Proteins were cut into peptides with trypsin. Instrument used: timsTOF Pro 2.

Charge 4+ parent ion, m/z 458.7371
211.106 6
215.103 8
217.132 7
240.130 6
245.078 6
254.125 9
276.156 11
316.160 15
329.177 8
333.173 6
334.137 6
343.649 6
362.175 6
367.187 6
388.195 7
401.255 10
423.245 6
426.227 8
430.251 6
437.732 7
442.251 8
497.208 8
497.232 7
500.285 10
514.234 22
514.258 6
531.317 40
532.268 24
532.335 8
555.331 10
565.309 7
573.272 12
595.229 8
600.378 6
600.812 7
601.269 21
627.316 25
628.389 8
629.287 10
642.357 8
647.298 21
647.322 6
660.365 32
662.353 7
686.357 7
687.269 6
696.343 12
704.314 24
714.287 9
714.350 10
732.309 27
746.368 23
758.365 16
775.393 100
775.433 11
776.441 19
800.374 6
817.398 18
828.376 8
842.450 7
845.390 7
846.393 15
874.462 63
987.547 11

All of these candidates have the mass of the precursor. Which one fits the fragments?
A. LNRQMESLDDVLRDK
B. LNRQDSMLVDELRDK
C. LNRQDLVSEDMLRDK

B; LNRQDSMLVDELRDK.

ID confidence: almost certain, 99%
Interpreted peaks:
| m/z | ion |
|---|---|
| 211.11 | b2-NH3 |
| 215.10 | internal VD |
| 245.08 | internal DE |
| 388.20 | y6 2+ |
| 437.73 | y7 2+ |
| 514.23 | internal NRQD |
| 514.26 | internal DELR |
| 531.32 | y4 |
| 627.32 | b5 |
| 642.36 | y5-H2O |
| 660.37 | y5 |
| 686.36 | a6 |
| 696.34 | b6-H2O |
| 714.35 | b6 |
| 758.37 | y6-NH3 |
| 775.39 | y6 |
| 817.40 | a7 |
| 828.38 | b7-NH3 |
| 845.39 | b7 |
| 874.46 | y7 |
| 987.55 | y8 |